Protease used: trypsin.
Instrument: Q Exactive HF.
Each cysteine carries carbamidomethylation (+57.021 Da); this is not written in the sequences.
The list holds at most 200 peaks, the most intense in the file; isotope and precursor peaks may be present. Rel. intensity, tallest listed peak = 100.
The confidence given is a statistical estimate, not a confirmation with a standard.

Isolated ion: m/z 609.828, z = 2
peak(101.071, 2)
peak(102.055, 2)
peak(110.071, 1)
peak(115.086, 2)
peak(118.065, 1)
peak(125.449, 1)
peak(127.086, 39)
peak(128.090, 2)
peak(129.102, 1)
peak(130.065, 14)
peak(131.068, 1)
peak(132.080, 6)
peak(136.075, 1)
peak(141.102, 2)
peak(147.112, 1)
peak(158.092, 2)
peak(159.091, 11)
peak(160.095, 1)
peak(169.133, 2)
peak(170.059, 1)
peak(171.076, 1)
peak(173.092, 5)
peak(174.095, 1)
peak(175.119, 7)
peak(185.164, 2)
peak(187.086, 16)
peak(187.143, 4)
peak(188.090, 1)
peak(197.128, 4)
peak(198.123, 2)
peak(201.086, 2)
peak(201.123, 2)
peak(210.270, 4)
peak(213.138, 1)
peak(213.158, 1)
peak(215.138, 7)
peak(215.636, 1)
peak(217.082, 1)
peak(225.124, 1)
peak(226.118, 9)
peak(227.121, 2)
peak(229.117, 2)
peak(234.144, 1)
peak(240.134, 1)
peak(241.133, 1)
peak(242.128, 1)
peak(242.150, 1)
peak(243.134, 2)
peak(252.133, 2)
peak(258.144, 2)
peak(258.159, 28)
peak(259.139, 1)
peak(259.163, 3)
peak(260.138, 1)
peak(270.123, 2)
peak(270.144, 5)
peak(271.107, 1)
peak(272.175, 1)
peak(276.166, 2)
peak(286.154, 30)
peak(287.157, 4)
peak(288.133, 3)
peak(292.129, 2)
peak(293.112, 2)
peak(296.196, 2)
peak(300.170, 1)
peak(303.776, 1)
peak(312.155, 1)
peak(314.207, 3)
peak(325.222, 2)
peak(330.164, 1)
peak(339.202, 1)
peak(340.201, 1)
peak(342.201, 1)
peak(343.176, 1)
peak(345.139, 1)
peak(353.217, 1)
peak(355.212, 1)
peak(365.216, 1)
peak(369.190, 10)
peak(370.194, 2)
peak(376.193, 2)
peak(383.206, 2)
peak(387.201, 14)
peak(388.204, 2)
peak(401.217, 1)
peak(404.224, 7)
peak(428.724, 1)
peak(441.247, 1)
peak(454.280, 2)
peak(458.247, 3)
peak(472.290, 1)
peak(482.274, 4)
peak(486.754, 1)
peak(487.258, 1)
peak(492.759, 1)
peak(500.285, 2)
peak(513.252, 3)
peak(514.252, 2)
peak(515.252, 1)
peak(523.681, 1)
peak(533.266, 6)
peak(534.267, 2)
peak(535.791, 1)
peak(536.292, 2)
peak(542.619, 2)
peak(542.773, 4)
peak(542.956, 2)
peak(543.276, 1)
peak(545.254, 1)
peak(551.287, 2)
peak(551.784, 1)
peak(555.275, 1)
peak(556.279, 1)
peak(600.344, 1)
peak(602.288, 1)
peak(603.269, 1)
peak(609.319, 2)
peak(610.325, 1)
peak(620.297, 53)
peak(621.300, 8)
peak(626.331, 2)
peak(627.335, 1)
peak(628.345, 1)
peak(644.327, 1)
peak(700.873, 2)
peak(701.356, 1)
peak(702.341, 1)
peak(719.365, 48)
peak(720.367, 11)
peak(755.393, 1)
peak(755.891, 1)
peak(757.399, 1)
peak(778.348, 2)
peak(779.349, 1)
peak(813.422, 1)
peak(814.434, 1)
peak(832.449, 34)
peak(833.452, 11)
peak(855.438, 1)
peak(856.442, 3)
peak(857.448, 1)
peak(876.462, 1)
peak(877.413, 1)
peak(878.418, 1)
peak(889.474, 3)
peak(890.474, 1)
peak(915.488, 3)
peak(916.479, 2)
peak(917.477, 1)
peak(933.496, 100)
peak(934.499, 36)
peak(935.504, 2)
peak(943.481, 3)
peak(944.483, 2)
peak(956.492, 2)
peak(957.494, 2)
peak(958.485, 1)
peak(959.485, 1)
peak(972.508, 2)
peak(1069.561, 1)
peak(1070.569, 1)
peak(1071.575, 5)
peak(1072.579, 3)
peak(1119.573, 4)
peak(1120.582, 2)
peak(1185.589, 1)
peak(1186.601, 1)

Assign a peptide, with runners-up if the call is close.
VWTLVSEQTR [high, 99%]

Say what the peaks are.
imm(Q) (101.071), imm(E) (102.055), y1-NH3 (158.092), imm(W) (159.091), imm(W) isotope (160.095), y1 (175.119), int. LV-CO (185.164), int. TL-CO (187.143), int. TL-H2O (197.128), int. LV (213.158), int. TL (215.138), int. SE (217.082), a2 (258.159), y2-NH3 (259.139), a2 isotope (259.163), int. WT-CO (260.138), int. WT-H2O (270.123), y2 (276.166), b2 (286.154), b2 isotope (287.157), int. WT (288.133), int. TLV-H2O (296.196), int. TLV (314.207), int. SEQ (345.139), b3-H2O (369.190), b3-H2O isotope (370.194), int. WTL-H2O (383.206), b3 (387.201), b3 isotope (388.204), int. WTL (401.217), y3 (404.224), y8-H2O++ (458.247), a4 (472.290), b4-H2O (482.274), b4 (500.285), y4-H2O (515.252), y4 (533.266), y4 isotope (534.267), y9-H2O++ (551.287), y9-H2O++ isotope (551.784), y5-H2O (602.288), y5-NH3 (603.269), y5 (620.297), y5 isotope (621.300), y6-H2O (701.356), y6-NH3 (702.341), y6 (719.365), y6 isotope (720.367), y7 (832.449), y7 isotope (833.452), y8-H2O (915.488), y8 (933.496), y8 isotope (934.499), y8 2nd isotope (935.504), b8 (943.481), b8 isotope (944.483), y9 (1119.573), y9 isotope (1120.582)
Another precursor seems to contribute: AEPQITDLTTQLHNSR (3+), giving b2 (201.086), y3 (376.193), y4 (513.252), y5 (626.331), y7 (855.438), y8 (956.492)